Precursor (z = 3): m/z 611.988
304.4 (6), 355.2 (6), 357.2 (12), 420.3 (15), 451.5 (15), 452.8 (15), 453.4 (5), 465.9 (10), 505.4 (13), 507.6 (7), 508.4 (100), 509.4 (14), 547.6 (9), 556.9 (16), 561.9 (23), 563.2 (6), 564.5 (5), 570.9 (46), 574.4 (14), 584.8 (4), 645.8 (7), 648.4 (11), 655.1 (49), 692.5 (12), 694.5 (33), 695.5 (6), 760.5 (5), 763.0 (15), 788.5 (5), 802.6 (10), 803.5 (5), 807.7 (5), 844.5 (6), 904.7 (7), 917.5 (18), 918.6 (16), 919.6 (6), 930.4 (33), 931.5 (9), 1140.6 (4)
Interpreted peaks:
| m/z | ion |
|---|---|
| 451.5 | y1 +K[iTRAQ8plex] |
| 508.4 | y2 +G |
| 304.4 | y3^2+ +V |
| 694.5 | y4 +S |
| 807.7 | y5 +I |
| 904.7 | y6 +P |
| 452.8 | y6^2+ |
| 420.3 | b1 +[iTRAQ8plex]-D |
| 930.4 | b5 |
| 465.9 | b5^2+ |
| 1140.6 | b7 +PI |
| 570.9 | b7^2+ |
| 692.5 | b10^2+ +SVG |
| 505.4 | b6-18^2+ |
| 561.9 | b7-18^2+ |
| 655.1 | b9-18^2+ |
| 509.4 | y2 M+1 |
| 695.5 | y4 M+1 |
| 931.5 | b5 M+1 |
Rank 1: [iTRAQ8plex]-DDM[Oxidation]M[Oxidation]TPISVGK[iTRAQ8plex]
Reliability: 99%
Not ruled out: none close
Modifications: an iTRAQ 8-plex tag on the N-terminus, oxidation on M3, oxidation on M4 and an iTRAQ 8-plex tag on K11
Elemental formula: C63[13C]14H132N18[15N]2O26S2
Theoretical neutral mass: 1832.9473 Da
Backbone bonds with an ion: 7 of 10
Observed mass: 1832.942 Da
Residues whose order the peaks leave open: D2-T5

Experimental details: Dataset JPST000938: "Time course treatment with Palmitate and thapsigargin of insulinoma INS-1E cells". Taxonomy: Rattus rattus. Experimental condition: material: INS-1E insulinoma cells; strain: INS-1E. Protease for the digest: trypsin. Spectra were acquired by CID fragmentation; the instrument was LTQ Orbitrap Velos. Fragments were measured at unit resolution, so match them within 0.5 m/z.